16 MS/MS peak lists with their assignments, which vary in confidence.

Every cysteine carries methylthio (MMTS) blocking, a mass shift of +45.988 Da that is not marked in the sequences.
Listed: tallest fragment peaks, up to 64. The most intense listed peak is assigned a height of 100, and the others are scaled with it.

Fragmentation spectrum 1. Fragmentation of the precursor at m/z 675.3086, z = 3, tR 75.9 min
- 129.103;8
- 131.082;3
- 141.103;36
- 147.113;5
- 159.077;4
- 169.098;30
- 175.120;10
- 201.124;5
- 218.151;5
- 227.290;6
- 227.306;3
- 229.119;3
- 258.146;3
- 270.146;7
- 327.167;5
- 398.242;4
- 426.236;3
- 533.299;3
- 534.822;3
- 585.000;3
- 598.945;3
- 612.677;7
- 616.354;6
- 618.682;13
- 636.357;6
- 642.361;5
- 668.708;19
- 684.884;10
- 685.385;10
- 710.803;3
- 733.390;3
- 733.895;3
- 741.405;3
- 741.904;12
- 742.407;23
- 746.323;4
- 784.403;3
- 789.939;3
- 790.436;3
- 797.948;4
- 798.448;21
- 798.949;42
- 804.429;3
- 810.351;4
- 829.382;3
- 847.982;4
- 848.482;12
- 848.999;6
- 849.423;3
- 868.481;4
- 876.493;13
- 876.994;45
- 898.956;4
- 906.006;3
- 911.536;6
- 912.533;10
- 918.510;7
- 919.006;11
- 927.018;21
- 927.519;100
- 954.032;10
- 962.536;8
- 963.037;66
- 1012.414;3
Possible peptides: {"LGPVHFICVSDGSSSSEEK": "60%"}
Fragment matches:
mz,ion
147.11,y1 +K
810.35,y8
1012.41,y10 +SD
129.10,y1-H2O
258.15,y2-H2O

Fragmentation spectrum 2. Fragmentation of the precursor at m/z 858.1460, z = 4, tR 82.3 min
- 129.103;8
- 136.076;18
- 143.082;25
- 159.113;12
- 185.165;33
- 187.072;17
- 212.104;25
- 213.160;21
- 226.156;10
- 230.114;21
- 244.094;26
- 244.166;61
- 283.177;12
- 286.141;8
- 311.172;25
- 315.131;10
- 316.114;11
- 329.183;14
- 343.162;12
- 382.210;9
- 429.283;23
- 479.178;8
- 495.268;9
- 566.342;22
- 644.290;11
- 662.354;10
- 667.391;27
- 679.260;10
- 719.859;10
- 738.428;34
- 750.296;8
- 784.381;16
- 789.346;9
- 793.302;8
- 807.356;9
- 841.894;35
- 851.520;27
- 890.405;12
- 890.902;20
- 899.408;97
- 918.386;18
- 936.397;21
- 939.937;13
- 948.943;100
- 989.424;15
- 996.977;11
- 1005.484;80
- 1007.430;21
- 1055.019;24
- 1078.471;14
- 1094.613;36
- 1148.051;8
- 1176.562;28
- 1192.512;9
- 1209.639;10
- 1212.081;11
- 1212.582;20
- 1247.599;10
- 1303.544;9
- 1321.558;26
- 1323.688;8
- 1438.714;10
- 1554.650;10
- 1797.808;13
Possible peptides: {"AASVAEDYEAAGGEVLVDDEDNDGWLATHGKPK": "99%"}
Elemental formula: C147H221N39O56; Calculated mass: 3428.5644 Da; Stretches of unproven order: A5-D7, G24-W25, G30-K31, P32-K33
Fragment matches:
mz,ion
244.17,y2 +PK
429.28,y4 +GK
566.34,y5 +H
667.39,y6 +T
738.43,y7 +A
851.52,y8 +L
1094.61,y10 +GW
1209.64,y11 +D
1323.69,y12 +N
1438.71,y13 +D
719.86,y13++
784.38,y14++ +E
841.89,y15++ +D
1797.81,y16 +D
899.41,y16++
948.94,y17++ +V
1005.48,y18++ +L
1055.02,y19++ +V
1148.05,y21++ +GE
1176.56,y22++ +G
1212.08,y23++ +A
1247.60,y24++ +A
143.08,b2 +AA
230.11,b3 +S
329.18,b4 +V
644.29,b7 +AED
807.36,b8 +Y
936.40,b9 +E
1007.43,b10 +A
1078.47,b11 +A
1192.51,b13 +GG
1321.56,b14 +E
129.10,y1-H2O
226.16,y2-H2O
890.41,y16-H2O++
890.90,y16-NH3++
939.94,y17-H2O++
996.98,y18-NH3++
212.10,b3-H2O
311.17,b4-H2O
382.21,b5-H2O
789.35,b8-H2O
918.39,b9-H2O
989.42,b10-H2O
1303.54,b14-H2O
185.17,internal-VL-CO
187.07,internal-GE
213.16,internal-VL
244.09,internal-GGE
283.18,internal-GKP
286.14,internal-GEV
315.13,internal-AGGE
316.11,internal-AED
343.16,internal-GGEV
479.18,internal-AEDY
136.08,Imm-Y
1212.58,y23++ M+1

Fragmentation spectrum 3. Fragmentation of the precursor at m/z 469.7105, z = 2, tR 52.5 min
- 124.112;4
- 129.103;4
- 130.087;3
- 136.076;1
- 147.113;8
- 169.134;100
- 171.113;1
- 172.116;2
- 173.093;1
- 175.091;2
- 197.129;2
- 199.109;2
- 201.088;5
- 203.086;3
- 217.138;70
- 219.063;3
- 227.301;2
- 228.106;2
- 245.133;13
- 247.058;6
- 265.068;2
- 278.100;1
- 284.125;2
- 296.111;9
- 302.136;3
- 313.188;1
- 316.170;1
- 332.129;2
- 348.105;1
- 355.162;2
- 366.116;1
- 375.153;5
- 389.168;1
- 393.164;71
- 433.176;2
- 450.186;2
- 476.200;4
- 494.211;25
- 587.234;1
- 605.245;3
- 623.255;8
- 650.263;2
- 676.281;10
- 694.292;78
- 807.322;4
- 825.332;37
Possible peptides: {"LMAETPCK": "99%"}
Elemental formula: C38H67N9O12S3; Calculated mass: 937.4071 Da; Stretches of unproven order: none
Fragment matches:
mz,ion
147.11,y1 +K
296.11,y2 +C
393.16,y3 +P
494.21,y4 +T
623.26,y5 +E
694.29,y6 +A
825.33,y7 +M
245.13,b2 +LM
316.17,b3 +A
129.10,y1-H2O
130.09,y1-NH3
278.10,y2-H2O
375.15,y3-H2O
476.20,y4-H2O
605.25,y5-H2O
676.28,y6-H2O
807.32,y7-H2O
217.14,a2
171.11,internal-TP-CO
173.09,internal-AE-CO
175.09,internal-MA-CO
199.11,internal-TP
201.09,internal-AE
203.09,internal-MA
219.06,internal-PC-CO
247.06,internal-PC
284.13,internal-AET-H2O
302.14,internal-AET
332.13,internal-MAE
348.11,internal-TPC
433.18,internal-MAET

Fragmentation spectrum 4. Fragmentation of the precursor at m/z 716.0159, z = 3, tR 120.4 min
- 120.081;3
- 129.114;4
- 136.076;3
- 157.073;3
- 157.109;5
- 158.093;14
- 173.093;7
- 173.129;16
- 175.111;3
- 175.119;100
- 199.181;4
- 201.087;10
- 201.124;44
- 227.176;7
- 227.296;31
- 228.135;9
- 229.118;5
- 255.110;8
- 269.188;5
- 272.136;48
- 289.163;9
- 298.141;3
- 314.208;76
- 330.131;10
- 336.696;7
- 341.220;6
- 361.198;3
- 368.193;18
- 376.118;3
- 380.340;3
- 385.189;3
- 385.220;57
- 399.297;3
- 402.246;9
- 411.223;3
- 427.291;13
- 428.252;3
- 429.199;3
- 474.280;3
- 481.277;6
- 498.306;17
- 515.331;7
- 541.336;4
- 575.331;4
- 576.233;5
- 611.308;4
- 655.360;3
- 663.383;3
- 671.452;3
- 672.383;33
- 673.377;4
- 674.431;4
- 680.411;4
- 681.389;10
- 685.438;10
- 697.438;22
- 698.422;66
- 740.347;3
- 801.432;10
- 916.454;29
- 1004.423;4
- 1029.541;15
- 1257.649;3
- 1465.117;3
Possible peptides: {"AEEVSIEMDILDEPTLWR": "99%"}
Elemental formula: C94H148N22O33S; Calculated mass: 2145.0300 Da; Stretches of unproven order: A1-E2, S5-M8
Fragment matches:
mz,ion
175.12,y1 +R
361.20,y2 +W
474.28,y3 +L
575.33,y4 +T
672.38,y5 +P
336.70,y5++
801.43,y6 +E
916.45,y7 +D
1029.54,y8 +L
1257.65,y10 +DI
201.09,b2 +AE
330.13,b3 +E
429.20,b4 +V
1004.42,b9
157.11,y1-H2O
158.09,y1-NH3
655.36,y5-NH3
611.31,b6-H2O
740.35,b7-H2O
173.09,a2
376.12,internal-EMD
129.11,Imm-R

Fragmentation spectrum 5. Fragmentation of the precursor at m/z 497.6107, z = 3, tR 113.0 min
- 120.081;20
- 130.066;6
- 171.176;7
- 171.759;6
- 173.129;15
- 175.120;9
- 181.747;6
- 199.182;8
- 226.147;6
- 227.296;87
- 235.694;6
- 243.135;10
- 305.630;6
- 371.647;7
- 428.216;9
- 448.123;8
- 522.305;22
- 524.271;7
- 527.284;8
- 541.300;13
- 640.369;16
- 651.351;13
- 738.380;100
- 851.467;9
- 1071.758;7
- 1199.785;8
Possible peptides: {"ILEANVISEFLSR": "98%"}
Elemental formula: C67H111N17O21; Calculated mass: 1489.8140 Da; Stretches of unproven order: I1-N5, F10-S12
Fragment matches:
mz,ion
175.12,y1 +R
522.31,y4 +FLS
651.35,y5 +E
738.38,y6 +S
851.47,y7 +I
541.30,b5
640.37,b6 +V
524.27,b5-NH3
199.18,a2
243.14,internal-LE
428.22,internal-LEAN
120.08,Imm-F

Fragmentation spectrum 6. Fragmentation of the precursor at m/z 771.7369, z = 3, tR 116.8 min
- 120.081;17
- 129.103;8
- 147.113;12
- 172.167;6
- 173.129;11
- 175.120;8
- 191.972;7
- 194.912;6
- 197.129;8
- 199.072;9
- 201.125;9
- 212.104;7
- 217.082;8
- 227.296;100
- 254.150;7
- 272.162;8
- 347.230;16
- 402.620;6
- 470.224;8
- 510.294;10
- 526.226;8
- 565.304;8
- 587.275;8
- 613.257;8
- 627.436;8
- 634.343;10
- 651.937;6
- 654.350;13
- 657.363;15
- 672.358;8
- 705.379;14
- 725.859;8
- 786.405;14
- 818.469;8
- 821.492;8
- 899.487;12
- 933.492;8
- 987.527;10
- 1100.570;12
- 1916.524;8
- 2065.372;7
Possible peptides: {"ESLGTLALSLNNNSLEFYSLK": "90%"}
Elemental formula: C103H165N25O35; Calculated mass: 2312.1900 Da; Stretches of unproven order: E1-S2, L3-A7, L8-N12, N13-S14, S19-L20
Fragment matches:
mz,ion
147.11,y1 +K
347.23,y3 +SL
510.29,y4 +Y
657.36,y5 +F
786.41,y6 +E
899.49,y7 +L
1100.57,y9 +NS
217.08,b2 +ES
672.36,b7
129.10,y1-H2O
199.07,b2-H2O
470.22,b5-H2O
654.35,b7-H2O
254.15,internal-LGT-H2O
272.16,internal-LGT
120.08,Imm-F

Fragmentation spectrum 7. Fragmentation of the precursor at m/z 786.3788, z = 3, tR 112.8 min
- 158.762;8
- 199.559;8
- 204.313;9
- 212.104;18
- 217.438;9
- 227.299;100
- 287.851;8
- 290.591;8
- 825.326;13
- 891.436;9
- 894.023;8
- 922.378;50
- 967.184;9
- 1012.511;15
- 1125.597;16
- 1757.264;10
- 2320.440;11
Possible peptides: {"DLELSHGFLLPNVPADIDCSR": "60%"}
Fragment matches:
mz,ion
825.33,y7
922.38,y8 +P
1012.51,b9
1125.60,b10 +L
891.44,y16-H2O++

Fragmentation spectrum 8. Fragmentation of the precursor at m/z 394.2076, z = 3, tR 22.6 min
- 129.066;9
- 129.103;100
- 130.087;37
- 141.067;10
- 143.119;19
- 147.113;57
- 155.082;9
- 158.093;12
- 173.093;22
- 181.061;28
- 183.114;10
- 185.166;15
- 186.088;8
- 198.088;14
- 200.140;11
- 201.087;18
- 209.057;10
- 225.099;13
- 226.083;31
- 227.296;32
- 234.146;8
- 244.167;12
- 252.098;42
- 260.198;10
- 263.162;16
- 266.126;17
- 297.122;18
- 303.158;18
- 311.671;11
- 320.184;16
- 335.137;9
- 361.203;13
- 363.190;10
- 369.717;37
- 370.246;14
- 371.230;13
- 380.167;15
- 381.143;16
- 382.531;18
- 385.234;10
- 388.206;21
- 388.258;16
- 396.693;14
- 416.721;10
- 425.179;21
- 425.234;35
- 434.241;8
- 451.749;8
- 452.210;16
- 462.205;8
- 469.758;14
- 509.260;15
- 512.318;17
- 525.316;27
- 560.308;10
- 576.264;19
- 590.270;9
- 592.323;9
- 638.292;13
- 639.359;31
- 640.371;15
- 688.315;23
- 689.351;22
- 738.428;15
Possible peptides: {"QNAEVNHQLK": "99%"}
Elemental formula: C49H81N17O17; Calculated mass: 1179.5996 Da; Stretches of unproven order: Q1-N2
Fragment matches:
mz,ion
147.11,y1 +K
260.20,y2 +L
388.26,y3 +Q
525.32,y4 +H
263.16,y4++
639.36,y5 +N
320.18,y5++
738.43,y6 +V
369.72,y6++
434.24,y7++ +E
469.76,y8++ +A
129.10,y1-H2O
130.09,y1-NH3
370.25,y3-H2O
371.23,y3-NH3
311.67,y5-NH3++
361.20,y6-NH3++
425.23,y7-H2O++
225.10,b2-H2O
226.08,b2-NH3
297.12,b3-NH3
425.18,b4-H2O
638.29,b6-H2O
452.21,b8-H2O++
388.21,p-H2O+++
158.09,internal-NA-CO
173.09,internal-AE-CO
186.09,internal-NA
201.09,internal-AE
266.13,internal-HQ
380.17,internal-NHQ

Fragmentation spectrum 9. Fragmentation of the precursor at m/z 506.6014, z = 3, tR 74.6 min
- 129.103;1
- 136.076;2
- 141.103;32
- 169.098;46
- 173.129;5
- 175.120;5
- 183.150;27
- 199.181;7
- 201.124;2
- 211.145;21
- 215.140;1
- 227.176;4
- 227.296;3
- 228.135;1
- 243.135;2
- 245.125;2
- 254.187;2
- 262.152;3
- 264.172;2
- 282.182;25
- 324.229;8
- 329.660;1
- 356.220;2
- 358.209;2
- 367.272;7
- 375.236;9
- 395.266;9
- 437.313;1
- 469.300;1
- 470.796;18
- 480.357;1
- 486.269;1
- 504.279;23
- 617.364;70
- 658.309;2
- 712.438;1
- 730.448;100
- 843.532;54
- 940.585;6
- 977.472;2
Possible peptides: {"SLLNLGYVHMSGAR": "90%"}
Elemental formula: C66H108N20O19S; Calculated mass: 1516.7820 Da; Stretches of unproven order: S1-L2, L3-L5, G6-V8, H9-A13
Fragment matches:
mz,ion
175.12,y1 +R
658.31,y6
329.66,y6++
977.47,y9 +GYV
201.12,b2 +SL
173.13,a2
136.08,Imm-Y

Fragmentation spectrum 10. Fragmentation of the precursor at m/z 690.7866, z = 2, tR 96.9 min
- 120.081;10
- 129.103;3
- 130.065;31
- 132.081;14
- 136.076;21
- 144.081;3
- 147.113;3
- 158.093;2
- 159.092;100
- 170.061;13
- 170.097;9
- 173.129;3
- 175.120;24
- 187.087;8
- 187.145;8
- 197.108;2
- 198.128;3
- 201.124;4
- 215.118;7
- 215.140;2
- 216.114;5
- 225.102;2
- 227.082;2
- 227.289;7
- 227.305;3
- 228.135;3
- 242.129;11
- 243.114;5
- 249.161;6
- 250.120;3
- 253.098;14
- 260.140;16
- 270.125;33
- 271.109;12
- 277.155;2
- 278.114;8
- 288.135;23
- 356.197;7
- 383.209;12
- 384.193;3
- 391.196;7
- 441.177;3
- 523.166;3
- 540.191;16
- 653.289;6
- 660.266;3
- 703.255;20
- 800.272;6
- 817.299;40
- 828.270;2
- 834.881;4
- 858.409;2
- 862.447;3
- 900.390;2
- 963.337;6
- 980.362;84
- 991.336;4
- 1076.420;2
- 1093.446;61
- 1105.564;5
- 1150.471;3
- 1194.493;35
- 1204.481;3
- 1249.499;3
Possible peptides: {"WTIYNYCTDR": "99%"}
Elemental formula: C61H85N15O18S2; Calculated mass: 1379.5638 Da; Stretches of unproven order: T8-D9
Fragment matches:
mz,ion
175.12,y1 +R
391.20,y3 +TD
540.19,y4 +C
703.26,y5 +Y
817.30,y6 +N
980.36,y7 +Y
1093.45,y8 +I
1194.49,y9 +T
288.14,b2 +WT
158.09,y1-NH3
523.17,y4-NH3
800.27,y6-NH3
963.34,y7-NH3
1076.42,y8-NH3
270.13,b2-H2O
383.21,b3-H2O
260.14,a2
187.15,internal-TI-CO
215.14,internal-TI
249.16,internal-IY-CO
250.12,internal-YN-CO
277.16,internal-IY
278.11,internal-YN
441.18,internal-YNY
136.08,Imm-Y
159.09,Imm-W

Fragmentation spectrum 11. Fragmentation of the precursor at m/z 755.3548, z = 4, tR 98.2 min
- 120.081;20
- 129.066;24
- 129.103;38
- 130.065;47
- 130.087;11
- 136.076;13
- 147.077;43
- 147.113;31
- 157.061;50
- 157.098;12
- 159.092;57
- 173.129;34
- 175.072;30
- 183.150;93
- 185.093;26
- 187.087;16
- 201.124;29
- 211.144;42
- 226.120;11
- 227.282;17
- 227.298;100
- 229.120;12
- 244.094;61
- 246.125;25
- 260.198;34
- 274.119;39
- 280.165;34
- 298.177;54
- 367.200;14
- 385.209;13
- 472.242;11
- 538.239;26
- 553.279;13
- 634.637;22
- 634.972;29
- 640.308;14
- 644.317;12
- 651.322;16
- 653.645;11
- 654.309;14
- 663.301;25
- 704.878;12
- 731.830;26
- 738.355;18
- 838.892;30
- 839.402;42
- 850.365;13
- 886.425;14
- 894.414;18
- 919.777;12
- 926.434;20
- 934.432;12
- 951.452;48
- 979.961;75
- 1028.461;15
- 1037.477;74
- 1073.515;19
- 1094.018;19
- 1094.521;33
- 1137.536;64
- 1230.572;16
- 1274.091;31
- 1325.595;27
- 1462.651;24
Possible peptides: {"SSSPISWSLDGPQTIHHDFSTSLCEIK": "99%"}
Elemental formula: C131H200N34O44S2; Calculated mass: 3017.3899 Da; Stretches of unproven order: P4-I5, P12-Q13, T14-I15, H17-F19, C24-E25
Fragment matches:
mz,ion
147.11,y1 +K
260.20,y2 +I
538.24,y4 +CE
651.32,y5 +L
738.36,y6 +S
839.40,y7 +T
926.43,y8 +S
1325.60,y11 +HDF
663.30,y11++
1462.65,y12 +H
731.83,y12++
838.89,y14++ +TI
951.45,y16++ +PQ
634.64,y16+++
979.96,y17++ +G
653.65,y17+++
1037.48,y18++ +D
1094.02,y19++ +L
1137.54,y20++ +S
1230.57,y21++ +W
1274.09,y22++ +S
919.78,y24+++ +PI
175.07,b2 +SS
472.24,b5 +SPI
129.10,y1-H2O
130.09,y1-NH3
894.41,y15-NH3++
157.06,b2-H2O
244.09,b3-H2O
147.08,a2
157.10,internal-SP-CO
173.13,internal-IS-CO
183.15,internal-PI-CO
185.09,internal-SP
201.12,internal-IS
211.14,internal-PI
226.12,internal-PQ
229.12,internal-LD
246.13,internal-SW-CO
274.12,internal-SW
280.17,internal-SPI-H2O
298.18,internal-SPI
385.21,internal-SSPI
120.08,Imm-F
159.09,Imm-W
634.97,y16+++ M+1
1094.52,y19++ M+1

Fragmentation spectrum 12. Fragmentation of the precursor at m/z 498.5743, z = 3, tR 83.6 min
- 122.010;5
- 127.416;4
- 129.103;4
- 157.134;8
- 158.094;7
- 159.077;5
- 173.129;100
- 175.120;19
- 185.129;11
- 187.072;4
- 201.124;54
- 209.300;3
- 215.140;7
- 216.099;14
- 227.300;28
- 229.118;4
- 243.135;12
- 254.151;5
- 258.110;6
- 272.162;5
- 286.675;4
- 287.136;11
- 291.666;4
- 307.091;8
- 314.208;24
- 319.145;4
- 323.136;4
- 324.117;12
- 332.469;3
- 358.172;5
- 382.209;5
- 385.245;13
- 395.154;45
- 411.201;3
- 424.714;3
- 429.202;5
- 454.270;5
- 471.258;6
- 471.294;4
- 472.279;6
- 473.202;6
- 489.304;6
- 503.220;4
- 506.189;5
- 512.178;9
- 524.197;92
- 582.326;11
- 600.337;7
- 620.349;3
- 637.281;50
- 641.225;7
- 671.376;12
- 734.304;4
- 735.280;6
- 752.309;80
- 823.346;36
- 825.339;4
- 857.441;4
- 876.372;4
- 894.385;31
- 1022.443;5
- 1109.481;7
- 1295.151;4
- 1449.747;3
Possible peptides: {"SLLASQAADIEACR": "99%"}
Elemental formula: C60H104N18O22S2; Calculated mass: 1492.7014 Da; Stretches of unproven order: S1-L2
Fragment matches:
mz,ion
175.12,y1 +R
324.12,y2 +C
395.15,y3 +A
524.20,y4 +E
637.28,y5 +I
319.15,y5++
752.31,y6 +D
823.35,y7 +A
894.39,y8 +A
1022.44,y9 +Q
1109.48,y10 +S
201.12,b2 +SL
314.21,b3 +L
385.25,b4 +A
472.28,b5 +S
600.34,b6 +Q
671.38,b7 +A
857.44,b9 +AD
158.09,y1-NH3
307.09,y2-NH3
506.19,y4-H2O
734.30,y6-H2O
735.28,y6-NH3
876.37,y8-H2O
454.27,b5-H2O
582.33,b6-H2O
173.13,a2
157.13,internal-LA-CO
159.08,internal-AS
185.13,internal-LA
187.07,internal-AD
215.14,internal-IE-CO
216.10,internal-SQ
229.12,internal-DI
243.14,internal-IE
254.15,internal-LAS-H2O
258.11,internal-AAD
272.16,internal-LAS
287.14,internal-ASQ
358.17,internal-ASQA
429.20,internal-ADIE

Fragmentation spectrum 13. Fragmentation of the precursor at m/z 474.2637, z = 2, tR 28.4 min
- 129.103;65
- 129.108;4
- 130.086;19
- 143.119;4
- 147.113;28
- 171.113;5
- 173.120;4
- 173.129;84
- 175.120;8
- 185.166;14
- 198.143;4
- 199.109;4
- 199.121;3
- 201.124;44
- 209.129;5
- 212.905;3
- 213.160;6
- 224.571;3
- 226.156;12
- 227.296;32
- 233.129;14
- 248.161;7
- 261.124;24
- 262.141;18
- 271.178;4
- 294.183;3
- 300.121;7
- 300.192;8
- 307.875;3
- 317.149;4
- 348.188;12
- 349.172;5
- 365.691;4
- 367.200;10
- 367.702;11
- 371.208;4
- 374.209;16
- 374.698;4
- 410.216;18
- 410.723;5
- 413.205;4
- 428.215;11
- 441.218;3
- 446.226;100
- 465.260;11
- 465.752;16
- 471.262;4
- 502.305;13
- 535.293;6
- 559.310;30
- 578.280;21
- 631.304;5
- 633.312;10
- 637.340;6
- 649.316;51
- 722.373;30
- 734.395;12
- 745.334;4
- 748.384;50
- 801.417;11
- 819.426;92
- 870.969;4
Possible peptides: {"KPYLPSDK": "99%"}
Elemental formula: C44H70N10O13; Calculated mass: 946.5124 Da; Stretches of unproven order: none
Fragment matches:
mz,ion
147.11,y1 +K
262.14,y2 +D
349.17,y3 +S
446.23,y4 +P
559.31,y5 +L
722.37,y6 +Y
819.43,y7 +P
410.22,y7++
226.16,b2 +KP
502.31,b4 +YL
801.42,b7 +PSD
129.10,y1-H2O
130.09,y1-NH3
428.22,y4-H2O
209.13,b2-NH3
371.21,b3-H2O
465.26,p-H2O++
465.75,p-NH3++
233.13,internal-PY-CO
261.12,internal-PY
300.12,internal-PSD
374.21,internal-PYL
413.21,internal-LPSD
471.26,internal-PYLP

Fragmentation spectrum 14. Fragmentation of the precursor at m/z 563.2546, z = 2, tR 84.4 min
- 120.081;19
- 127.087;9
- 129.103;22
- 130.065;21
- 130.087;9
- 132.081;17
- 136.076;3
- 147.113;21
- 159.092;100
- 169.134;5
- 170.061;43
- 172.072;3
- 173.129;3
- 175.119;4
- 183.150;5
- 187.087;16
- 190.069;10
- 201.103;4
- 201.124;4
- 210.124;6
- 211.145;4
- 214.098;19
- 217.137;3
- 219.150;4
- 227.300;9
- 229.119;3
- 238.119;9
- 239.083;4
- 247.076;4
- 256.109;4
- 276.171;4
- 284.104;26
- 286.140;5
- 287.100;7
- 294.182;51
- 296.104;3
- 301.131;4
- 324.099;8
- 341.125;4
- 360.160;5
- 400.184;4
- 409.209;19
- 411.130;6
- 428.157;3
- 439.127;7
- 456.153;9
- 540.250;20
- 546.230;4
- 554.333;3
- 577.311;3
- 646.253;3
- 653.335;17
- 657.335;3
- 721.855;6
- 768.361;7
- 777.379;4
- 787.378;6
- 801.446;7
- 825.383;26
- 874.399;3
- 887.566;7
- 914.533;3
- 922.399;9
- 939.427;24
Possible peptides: {"WNGDIMDFK": "99%"}
Elemental formula: C51H72N12O15S; Calculated mass: 1124.4961 Da; Stretches of unproven order: none
Fragment matches:
mz,ion
147.11,y1 +K
294.18,y2 +F
409.21,y3 +D
540.25,y4 +M
653.34,y5 +I
768.36,y6 +D
825.38,y7 +G
939.43,y8 +N
301.13,b2 +WN
129.10,y1-H2O
130.09,y1-NH3
276.17,y2-H2O
922.40,y8-NH3
284.10,b2-NH3
341.13,b3-NH3
456.15,b4-NH3
172.07,internal-NG
201.12,internal-DI-CO
229.12,internal-DI
247.08,internal-MD
286.14,internal-GDI
287.10,internal-NGD
360.16,internal-DIM
400.18,internal-NGDI
120.08,Imm-F
159.09,Imm-W

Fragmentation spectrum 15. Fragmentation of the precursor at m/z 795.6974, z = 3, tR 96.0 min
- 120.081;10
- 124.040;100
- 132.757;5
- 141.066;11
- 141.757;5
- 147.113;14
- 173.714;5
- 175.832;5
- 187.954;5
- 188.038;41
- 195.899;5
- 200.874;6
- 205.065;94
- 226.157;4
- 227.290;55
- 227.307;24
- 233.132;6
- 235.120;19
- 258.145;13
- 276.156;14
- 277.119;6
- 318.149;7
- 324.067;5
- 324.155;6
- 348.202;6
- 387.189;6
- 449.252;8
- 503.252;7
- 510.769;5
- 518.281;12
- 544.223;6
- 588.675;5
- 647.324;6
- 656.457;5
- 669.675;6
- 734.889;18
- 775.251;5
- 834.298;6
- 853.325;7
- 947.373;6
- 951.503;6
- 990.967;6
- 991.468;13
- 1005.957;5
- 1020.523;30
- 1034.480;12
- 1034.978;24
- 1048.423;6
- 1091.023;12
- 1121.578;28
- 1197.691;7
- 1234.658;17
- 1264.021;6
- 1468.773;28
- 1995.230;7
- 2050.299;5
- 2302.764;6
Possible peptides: {"GM(ox)ISSCFEPHLTPYIELEEK": "99%"}
Elemental formula: C105H161N23O34S3; Calculated mass: 2384.0738 Da; Stretches of unproven order: G1-M2, S4-E8, P9-H10, P13-I15
Fragment matches:
mz,ion
147.11,y1 +K
276.16,y2 +E
518.28,y4 +LE
647.32,y5 +E
1020.52,y8 +PYI
510.77,y8++
1121.58,y9 +T
1234.66,y10 +L
1468.77,y12 +PH
734.89,y12++
1034.48,y17++
1091.02,y18++ +I
205.07,b2 +GM(ox)
318.15,b3 +I
990.97,b17++
258.15,y2-H2O
387.19,y3-H2O
141.07,b2-CH4SO
853.33,b8-CH4SO
235.12,internal-PH
277.12,internal-FE
324.07,internal-SSC
348.20,internal-PHL
449.25,internal-PHLT
503.25,internal-PYIE
120.08,Imm-F
991.47,b17++ M+1
1034.98,y17++ M+1

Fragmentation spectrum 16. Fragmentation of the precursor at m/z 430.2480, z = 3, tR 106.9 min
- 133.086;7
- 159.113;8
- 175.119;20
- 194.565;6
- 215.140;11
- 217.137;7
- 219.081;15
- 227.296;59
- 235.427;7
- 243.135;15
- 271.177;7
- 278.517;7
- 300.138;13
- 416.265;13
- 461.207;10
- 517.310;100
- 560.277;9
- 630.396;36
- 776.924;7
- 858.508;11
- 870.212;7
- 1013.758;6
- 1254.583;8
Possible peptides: {"VSMLEVITQLR": "99%"}
Elemental formula: C56H101N15O17S; Calculated mass: 1287.7221 Da; Stretches of unproven order: V1-L4, Q9-L10
Fragment matches:
mz,ion
175.12,y1 +R
416.27,y3 +QL
517.31,y4 +T
630.40,y5 +I
858.51,y7 +EV
560.28,b5
271.18,y2-NH3
300.14,b3-H2O
159.11,a2
215.14,internal-IT
219.08,internal-SM
243.14,internal-LE
461.21,internal-SMLE

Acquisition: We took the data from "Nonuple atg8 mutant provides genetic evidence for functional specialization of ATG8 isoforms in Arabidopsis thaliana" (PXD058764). The specimen is from Arabidopsis thaliana. Sample conditions: strain: Col-0; material: seedlings, 7-day-old; extract: streptavidin pull-down of biotinylated proteins, on-bead trypsin digest. Enzymatic digestion was performed using trypsin. Instrument: Orbitrap Exploris 480; fragmentation: HCD.